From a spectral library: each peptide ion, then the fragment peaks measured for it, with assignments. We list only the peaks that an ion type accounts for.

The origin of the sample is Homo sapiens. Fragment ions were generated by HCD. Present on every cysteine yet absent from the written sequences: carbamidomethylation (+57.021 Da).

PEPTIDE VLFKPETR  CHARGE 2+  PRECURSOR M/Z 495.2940
120.081; 10 "Imm-F"
175.120; 5 "y_1"
185.165; 38 "a_2"
213.160; 26 "b_2"
227.104; 2 "internal PE"
233.166; 4 "internal LF-CO"
251.635; 2 "y_4++"
259.142; 3 "y_2-NH3"
261.160; 2 "internal LF"
276.169; 52 "y_2"
307.171; 2 "y_5-NH3++"
315.683; 12 "y_5++"
328.151; 1 "internal PET"
360.229; 3 "b_3"
389.217; 16 "y_6++"
405.210; 2 "y_3"
445.760; 19 "y_7++"
484.254; 1 "y_4-H2O"
485.238; 6 "y_4-NH3"
502.264; 100 "y_4"
630.359; 27 "y_5"
714.421; 3 "b_6"
760.405; 2 "y_6-NH3"
777.427; 62 "y_6"
890.511; 5 "y_7"
Match probability: 0.99

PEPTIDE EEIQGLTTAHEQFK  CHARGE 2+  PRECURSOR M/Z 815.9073
120.082; 24 "Imm-F"
129.103; 64 "y_1-H2O"
130.086; 9 "y_1-NH3"
147.113; 25 "y_1"
231.099; 19 "a_2"
241.081; 22 "b_2-H2O"
259.094; 100 "b_2"
294.180; 18 "y_2"
299.172; 37 "internal IQG"
354.167; 10 "b_3-H2O"
428.215; 13 "internal EIQG"
551.281; 14 "y_4"
621.814; 13 "y_11-NH3++"
688.349; 20 "y_5"
759.381; 16 "y_6"
860.425; 41 "y_7"
961.484; 55 "y_8"
1131.591; 93 "y_10"
Match probability: 0.99